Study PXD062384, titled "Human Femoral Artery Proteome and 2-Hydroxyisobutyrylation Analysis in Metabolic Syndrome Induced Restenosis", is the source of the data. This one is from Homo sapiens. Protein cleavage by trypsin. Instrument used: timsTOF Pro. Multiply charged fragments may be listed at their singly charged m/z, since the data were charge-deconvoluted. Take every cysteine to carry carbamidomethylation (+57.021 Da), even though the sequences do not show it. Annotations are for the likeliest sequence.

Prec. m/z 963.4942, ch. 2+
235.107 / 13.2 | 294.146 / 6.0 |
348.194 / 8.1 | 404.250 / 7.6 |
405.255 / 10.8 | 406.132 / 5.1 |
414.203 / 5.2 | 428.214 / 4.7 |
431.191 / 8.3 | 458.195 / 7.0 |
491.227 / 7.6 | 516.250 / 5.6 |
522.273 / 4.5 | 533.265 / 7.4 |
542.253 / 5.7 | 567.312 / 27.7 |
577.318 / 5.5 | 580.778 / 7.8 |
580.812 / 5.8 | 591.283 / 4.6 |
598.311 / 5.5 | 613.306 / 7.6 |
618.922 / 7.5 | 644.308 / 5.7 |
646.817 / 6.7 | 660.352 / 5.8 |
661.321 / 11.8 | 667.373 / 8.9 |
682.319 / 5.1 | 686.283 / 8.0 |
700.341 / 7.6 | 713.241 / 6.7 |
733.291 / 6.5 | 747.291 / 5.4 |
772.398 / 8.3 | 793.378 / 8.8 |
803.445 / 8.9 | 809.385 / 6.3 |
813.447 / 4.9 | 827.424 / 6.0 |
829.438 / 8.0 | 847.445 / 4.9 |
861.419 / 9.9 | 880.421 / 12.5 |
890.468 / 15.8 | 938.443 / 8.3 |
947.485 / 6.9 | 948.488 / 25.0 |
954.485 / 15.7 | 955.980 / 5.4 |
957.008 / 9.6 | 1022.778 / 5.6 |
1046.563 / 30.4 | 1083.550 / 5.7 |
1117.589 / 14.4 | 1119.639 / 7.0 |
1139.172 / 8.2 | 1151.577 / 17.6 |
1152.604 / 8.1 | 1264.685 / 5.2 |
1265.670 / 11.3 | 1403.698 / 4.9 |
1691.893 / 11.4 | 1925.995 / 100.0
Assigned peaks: 1046.563 y10; 567.312 y5; 890.468 y8; 954.485 p-H2O 2+; 1117.589 y11; 235.107 b2; 880.421 b8; 1691.893 y16; 803.445 y7; 348.194 b3; 404.250 y4; 533.265 b5; 947.485 y9; 809.385 b7; 644.308 b6-H2O; 516.250 b5-NH3; 1264.685 y12; 428.214 IGQQ[Deamidated] internal
Peptide: SFIGQQ[Deamidated]FAVGSHVYSVAK
Reliability: 0.60
Close rivals: SFIGQ[Deamidated]QFAVGSHVYSVAK [0.30]
Too few site-determining ions to place the modification firmly.
Protein: Phosphoglucomutase-like protein 5 (PGM5, Q15124); Taxon: Homo sapiens